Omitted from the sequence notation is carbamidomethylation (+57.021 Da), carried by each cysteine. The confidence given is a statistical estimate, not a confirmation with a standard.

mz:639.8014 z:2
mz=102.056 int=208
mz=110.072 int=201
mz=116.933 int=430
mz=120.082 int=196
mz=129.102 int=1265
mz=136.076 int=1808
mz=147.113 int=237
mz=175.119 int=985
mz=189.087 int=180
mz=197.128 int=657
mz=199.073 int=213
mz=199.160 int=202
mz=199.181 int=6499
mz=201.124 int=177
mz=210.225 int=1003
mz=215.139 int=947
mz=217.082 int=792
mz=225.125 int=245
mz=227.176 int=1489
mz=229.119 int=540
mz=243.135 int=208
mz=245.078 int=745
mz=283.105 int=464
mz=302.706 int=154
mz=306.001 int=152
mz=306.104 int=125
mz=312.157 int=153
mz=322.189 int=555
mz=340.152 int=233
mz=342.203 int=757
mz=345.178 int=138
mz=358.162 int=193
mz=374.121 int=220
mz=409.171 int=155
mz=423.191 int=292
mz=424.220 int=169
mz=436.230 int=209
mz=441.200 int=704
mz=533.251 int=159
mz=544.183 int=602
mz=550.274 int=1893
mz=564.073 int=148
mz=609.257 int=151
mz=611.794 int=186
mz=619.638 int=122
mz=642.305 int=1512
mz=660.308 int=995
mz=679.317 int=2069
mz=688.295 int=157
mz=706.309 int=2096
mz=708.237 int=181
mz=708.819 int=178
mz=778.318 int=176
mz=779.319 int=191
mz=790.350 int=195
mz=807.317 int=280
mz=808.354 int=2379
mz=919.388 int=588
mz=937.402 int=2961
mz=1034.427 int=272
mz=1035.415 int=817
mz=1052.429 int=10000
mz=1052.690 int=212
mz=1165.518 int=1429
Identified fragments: y1 +R = 175.119, y2 +F = 322.189, y3 +N = 436.230, y4 +N = 550.274, y5 +E = 679.317, y6 +E = 808.354, y7 +E = 937.402, y8 +D = 1052.429, y9 +L = 1165.518, b2 +LL = 227.176, b3 +D = 342.203, y4-NH3 = 533.251, y6-H2O = 790.350, y7-H2O = 919.388, y8-H2O = 1034.427, a2 = 199.181, internal LD-CO = 201.124, internal DE-CO = 217.082, internal LD = 229.119, internal DE = 245.078, internal LDE-H2O = 340.152, internal LDE = 358.162, internal DEE = 374.121, immonium E = 102.056, immonium F = 120.082
Top candidate: LLDEEENNFR
Chance of being right: 0.99
Molecular formula: C54H83N15O21 | Precursor mass error: -0.4 ppm | Explained intensity: 66% | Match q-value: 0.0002 | Protein: Formate--tetrahydrofolate ligase (fhs, Q189R2) | Position in protein: 428-437 | Protein's organism: Clostridioides difficile

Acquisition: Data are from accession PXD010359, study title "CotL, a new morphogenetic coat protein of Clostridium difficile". The sample comes from Clostridioides difficile 630. Experimental condition: strain: 630; material: spores; extract: total spore proteins, urea 8 M. Protease: trypsin. Spectra from Q Exactive HF, fragmentation method HCD.